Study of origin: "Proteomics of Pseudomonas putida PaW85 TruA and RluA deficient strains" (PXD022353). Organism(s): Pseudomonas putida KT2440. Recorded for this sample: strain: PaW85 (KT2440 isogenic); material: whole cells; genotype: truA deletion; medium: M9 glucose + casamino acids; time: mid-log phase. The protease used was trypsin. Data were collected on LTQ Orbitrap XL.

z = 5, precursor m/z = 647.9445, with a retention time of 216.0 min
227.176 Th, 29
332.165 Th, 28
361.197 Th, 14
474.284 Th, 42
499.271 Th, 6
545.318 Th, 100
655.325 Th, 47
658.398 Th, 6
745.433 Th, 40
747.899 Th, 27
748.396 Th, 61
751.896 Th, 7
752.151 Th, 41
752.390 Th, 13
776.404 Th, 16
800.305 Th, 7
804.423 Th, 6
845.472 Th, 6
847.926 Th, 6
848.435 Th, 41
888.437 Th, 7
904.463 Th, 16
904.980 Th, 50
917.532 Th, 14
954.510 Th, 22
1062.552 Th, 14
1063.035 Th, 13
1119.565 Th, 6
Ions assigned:
- y(2), 361.197
- y(3), 474.284
- y(4), 545.318
- y(5), 658.398
- y(6), 745.433
- y(8), 917.532
Candidates, best first:
#1 LVQDGPEEQLNQTDKTQPAILTASIALWR: uncertain
Observed mass: 3234.686 Da